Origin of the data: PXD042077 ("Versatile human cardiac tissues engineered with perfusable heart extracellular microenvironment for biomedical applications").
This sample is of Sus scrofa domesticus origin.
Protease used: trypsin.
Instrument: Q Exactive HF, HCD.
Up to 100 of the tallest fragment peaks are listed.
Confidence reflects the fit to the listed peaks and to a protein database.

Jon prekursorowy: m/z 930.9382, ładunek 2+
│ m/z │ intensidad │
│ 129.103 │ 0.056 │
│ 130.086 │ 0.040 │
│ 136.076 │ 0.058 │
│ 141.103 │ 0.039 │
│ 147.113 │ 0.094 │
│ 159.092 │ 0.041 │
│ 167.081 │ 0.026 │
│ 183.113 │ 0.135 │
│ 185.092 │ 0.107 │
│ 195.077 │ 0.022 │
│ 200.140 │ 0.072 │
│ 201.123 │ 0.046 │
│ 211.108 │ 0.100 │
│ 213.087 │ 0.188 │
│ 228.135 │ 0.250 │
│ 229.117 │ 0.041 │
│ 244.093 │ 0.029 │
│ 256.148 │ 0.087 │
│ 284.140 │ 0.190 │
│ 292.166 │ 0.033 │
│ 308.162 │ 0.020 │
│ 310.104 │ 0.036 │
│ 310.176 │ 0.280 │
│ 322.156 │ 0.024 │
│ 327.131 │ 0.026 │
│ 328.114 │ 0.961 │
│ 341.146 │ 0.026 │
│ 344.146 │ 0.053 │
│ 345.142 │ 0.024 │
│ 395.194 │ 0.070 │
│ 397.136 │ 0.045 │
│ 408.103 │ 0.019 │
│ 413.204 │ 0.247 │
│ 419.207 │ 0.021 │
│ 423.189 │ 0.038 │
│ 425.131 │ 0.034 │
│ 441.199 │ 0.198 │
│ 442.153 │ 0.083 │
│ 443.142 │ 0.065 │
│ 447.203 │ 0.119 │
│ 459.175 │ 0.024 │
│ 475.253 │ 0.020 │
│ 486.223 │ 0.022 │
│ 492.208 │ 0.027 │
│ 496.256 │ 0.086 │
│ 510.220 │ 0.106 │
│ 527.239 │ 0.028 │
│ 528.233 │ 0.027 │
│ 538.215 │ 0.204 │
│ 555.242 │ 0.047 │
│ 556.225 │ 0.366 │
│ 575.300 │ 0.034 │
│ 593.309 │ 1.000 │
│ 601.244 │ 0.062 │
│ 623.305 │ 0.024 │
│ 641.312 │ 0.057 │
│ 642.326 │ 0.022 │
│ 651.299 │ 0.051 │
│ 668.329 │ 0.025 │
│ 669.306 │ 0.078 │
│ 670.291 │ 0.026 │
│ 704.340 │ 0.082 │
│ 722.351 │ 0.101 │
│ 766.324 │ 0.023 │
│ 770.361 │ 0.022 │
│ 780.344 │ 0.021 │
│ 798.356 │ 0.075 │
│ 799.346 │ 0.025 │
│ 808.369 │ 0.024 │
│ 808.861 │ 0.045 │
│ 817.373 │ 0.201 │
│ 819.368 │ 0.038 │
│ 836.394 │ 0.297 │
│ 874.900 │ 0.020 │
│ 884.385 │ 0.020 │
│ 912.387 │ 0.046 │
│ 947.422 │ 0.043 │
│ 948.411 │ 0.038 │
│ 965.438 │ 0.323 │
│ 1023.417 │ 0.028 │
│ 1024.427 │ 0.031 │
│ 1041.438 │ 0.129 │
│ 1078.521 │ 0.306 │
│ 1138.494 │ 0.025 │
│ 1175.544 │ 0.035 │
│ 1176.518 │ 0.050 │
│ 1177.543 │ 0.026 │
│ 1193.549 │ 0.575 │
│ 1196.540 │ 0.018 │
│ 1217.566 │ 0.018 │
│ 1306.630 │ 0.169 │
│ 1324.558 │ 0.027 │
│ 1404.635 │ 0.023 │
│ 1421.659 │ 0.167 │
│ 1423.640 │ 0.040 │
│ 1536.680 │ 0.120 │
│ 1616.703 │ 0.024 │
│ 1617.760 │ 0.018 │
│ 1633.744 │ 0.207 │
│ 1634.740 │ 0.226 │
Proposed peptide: INPDDIDLENEPWYK
Certainty: firm, 99%
Modifications: none; Calculated mass: 1859.8578 Da; Precursor mass error: +2.2 ppm; Share of listed intensity explained: 81%; Bonds covered: 13 of 14; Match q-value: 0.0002; Measured neutral mass: 1859.862 Da; Order not fixed by the main ion series: I1-N2
Peaks accounted for:
129.103	y1-H2O
130.086	y1-NH3
136.076	Imm-Y
147.113	y1
159.092	Imm-W
185.092	int PD-CO
200.140	a2
201.123	int DI-CO
211.108	b2-NH3
213.087	int PD
228.135	b2
229.117	int DI
244.093	int EN
284.140	int PW
292.166	y2-H2O
308.162	b3-NH3
310.176	y2
327.131	int NPD
328.114	int PDD
341.146	int NEP
344.146	int DDI
423.189	b4-NH3
441.199	int PDDI
447.203	int PWY
459.175	int DDID
486.223	int LENE
496.256	y3
538.215	b5-NH3
555.242	b5
556.225	int PDDID
575.300	y4-H2O
593.309	y4
651.299	b6-NH3
668.329	b6
669.306	int PDDIDL
704.340	y5-H2O
722.351	y5
766.324	b7-NH3
808.369	y13-H2O^2
808.861	y13-NH3^2
817.373	y13^2
819.368	y6-NH3
836.394	y6
947.422	y7-H2O
948.411	y7-NH3
965.438	y7
1078.521	y8
1175.544	y9-H2O
1176.518	y9-NH3
1193.549	y9
1306.630	y10
1404.635	y11-NH3
1421.659	y11
1536.680	y12
1616.703	y13-NH3
1633.744	y13
1634.740	y13+i